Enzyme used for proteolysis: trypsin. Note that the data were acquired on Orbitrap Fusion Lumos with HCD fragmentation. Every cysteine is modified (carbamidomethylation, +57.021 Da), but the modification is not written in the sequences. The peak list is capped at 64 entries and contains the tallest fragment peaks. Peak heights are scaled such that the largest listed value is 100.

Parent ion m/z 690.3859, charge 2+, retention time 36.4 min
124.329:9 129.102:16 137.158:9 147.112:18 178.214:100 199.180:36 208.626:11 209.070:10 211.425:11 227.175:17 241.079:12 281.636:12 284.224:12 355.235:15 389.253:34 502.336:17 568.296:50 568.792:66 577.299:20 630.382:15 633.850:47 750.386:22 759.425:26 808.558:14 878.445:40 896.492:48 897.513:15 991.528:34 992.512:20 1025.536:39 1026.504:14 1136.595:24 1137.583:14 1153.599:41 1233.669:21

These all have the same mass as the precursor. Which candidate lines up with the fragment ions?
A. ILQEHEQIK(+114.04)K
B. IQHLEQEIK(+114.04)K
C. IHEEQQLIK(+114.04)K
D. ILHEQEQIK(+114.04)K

Which one? A, ILQEHEQIK(+114.04)K. Matched b and y fragment ions: 16 for A, 8 for B, 7 for C and 13 for D.

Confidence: 0.99
Ion assignments:
568.79  y8-NH3 2+
568.30  y8-H2O 2+
896.49  y6
633.85  y9 2+
1153.60  y8
878.45  b7
1025.54  y7
199.18  a2
389.25  y2
991.53  b8
759.43  y5
750.39  b6
1233.67  b9
577.30  y8 2+
147.11  y1
227.18  b2
502.34  y3
129.10  y1-H2O
630.38  y4
355.24  b3